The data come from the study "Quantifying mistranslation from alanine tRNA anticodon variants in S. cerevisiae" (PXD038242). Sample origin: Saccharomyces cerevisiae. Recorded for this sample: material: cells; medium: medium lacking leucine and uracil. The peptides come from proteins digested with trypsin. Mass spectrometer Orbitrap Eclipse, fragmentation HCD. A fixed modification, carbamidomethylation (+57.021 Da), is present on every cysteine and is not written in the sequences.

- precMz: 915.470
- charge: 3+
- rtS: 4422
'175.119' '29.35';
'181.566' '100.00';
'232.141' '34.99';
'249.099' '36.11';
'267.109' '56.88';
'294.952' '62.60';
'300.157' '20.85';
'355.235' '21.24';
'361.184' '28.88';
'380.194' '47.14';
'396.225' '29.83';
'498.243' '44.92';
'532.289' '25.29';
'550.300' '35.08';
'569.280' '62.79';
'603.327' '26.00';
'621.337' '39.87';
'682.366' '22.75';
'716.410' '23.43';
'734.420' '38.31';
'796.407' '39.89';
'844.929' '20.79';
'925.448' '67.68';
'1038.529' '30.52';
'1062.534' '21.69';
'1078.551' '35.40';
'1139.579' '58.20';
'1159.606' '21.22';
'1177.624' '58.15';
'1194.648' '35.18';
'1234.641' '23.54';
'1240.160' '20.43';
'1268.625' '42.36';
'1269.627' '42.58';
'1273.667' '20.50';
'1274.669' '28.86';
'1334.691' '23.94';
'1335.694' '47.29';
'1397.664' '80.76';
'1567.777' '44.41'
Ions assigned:
- 175.12: y1
- 232.14: y2
- 249.10: b2-H2O
- 267.11: b2
- 300.16: internal K(+42.01)E
- 355.24: internal LK(+42.01)A
- 361.18: y3
- 380.19: b3
- 498.24: y4
- 532.29: b4-H2O
- 550.30: b4
- 569.28: y5
- 603.33: b5-H2O
- 621.34: b5
- 682.37: y6
- 716.41: b6-H2O
- 734.42: b6
- 796.41: y7
- 844.93: b14-H2O²⁺
- 925.45: y8
- 1038.53: y9
- 1062.53: y18²⁺
- 1078.55: b9
- 1139.58: y10
- 1159.61: b10-H2O
- 1177.62: b10
- 1268.63: y11
- 1269.63: y11 isotope
- 1397.66: y12
- 1567.78: y13
Candidate sequences: {"EHLK(+42.01)ALTQDVK(+42.01)EETLENIAHEGR": 0.90}
Elemental formula: C117H190N34O42; Explained intensity: 75%; Bonds covered: 19 of 22; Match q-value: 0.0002; From protein: tRNA(Thr) (cytosine(32)-N(3))-methyltransferase (ABP140, Q08641); Protein positions: 286-308; Neutral mass: 2743.388 Da; Residues the ladder does not order: E1-H2, T7-D9